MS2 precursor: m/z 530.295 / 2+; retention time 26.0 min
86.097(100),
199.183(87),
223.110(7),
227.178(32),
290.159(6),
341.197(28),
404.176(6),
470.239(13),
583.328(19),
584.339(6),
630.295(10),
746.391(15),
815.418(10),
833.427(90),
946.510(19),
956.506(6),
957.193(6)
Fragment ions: 341.197 y3 +HGK | 470.239 y4 +E | 583.328 y5 +I | 746.391 y6 +Y | 833.427 y7 +S | 946.510 y8 +L | 227.178 b2 +IL | 815.418 y7-H2O | 199.183 a2 | 86.097 L/I immonium
Candidates:
#1 ILSYIEHGK, 0.99
Formula: C49H78N12O14
Calculated monoisotopic mass: 1058.5760 Da
Cleavages seen: 6 of 8
Precursor neutral mass: 1058.575 Da

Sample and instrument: Source organism: Arabidopsis thaliana. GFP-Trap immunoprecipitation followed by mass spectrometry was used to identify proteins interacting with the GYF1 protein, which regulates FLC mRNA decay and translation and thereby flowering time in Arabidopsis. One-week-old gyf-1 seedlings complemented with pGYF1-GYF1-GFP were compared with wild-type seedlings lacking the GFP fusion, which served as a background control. Sample details: material: seedlings; time: 1 week old; genotype: gyf-1 complemented with pGYF1-GYF1-GFP; treatment: GFP-Trap pull-down; extract: GFP-Trap immunoprecipitate, on-bead digest. For digestion, trypsin was used. Precursors were fragmented using HCD; instrument: Orbitrap Eclipse.